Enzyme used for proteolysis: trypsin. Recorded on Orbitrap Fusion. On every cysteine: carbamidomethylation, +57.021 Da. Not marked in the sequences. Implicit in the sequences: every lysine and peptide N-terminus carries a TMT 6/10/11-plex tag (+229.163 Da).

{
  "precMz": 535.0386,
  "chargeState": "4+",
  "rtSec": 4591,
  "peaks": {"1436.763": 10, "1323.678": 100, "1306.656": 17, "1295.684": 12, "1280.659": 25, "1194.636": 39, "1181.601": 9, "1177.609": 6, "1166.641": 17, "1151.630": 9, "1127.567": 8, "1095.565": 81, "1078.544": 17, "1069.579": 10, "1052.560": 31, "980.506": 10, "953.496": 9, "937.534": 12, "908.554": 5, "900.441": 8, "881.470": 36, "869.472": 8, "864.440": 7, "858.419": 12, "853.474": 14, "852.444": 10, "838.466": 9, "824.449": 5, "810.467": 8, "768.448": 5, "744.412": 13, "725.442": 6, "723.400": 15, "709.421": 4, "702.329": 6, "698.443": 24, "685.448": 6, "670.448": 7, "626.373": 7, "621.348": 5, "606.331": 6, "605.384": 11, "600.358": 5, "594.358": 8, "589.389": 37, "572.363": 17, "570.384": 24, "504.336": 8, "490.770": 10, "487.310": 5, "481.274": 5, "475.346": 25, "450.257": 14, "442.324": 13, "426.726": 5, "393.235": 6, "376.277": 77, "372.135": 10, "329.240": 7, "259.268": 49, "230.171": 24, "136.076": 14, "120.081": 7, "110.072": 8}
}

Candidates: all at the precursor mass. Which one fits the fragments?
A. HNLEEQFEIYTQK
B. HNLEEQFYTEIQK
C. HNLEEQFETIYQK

Answer: A

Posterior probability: 99%
Marked peaks:
y1: 376.277
whole tag: 230.171
b4: 723.400
imm Y: 136.076
y3: 605.384
b5: 852.444
b6: 980.506
y2: 504.336
b3: 594.358
imm H: 110.072
b7: 1127.567
imm F: 120.081
a5: 824.449
b2: 481.274
b5++: 426.726
y2-NH3: 487.310
y4: 768.448